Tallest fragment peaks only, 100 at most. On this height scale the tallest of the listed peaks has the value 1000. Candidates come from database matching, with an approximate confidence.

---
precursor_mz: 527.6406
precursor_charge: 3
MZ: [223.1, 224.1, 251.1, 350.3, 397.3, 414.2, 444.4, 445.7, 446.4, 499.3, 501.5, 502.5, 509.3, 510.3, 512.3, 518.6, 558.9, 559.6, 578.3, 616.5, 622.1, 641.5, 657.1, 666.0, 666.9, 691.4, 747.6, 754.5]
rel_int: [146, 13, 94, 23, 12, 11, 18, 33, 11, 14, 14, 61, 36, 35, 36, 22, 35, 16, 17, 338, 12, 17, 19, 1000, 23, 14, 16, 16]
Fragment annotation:
ion	m/z
y4	512.3
y6	754.5
y7(2+)	445.7
y8(2+)	502.5
y9(2+)	558.9
y10(2+)	616.5
y11(2+)	666.0
b2	251.1
b3	350.3
b6	691.4
a2	223.1
Putative IDs:
1. SYVDLLK(+8)LEDVLR(+10) (prob. 99%)
PTMs: a heavy SILAC label on K7 and a heavy SILAC label on R13
Matched intensity: 85%
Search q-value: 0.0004
Protein match: N-alpha-acetyltransferase 15, NatA auxiliary subunit (NAA15, Q9BXJ9)
Taxon: Homo sapiens
Measured neutral mass: 1579.900 Da
Residues the ladder does not order: S1-Y2, L8-E9, D10-R13

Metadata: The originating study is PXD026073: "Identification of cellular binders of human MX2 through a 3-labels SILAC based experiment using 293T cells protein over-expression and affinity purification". The sample material stems from Homo sapiens. Peptides were produced with trypsin as the protease. Mass spectrometer: LTQ Orbitrap Velos. Expect fragment mass errors of up to 0.5 m/z.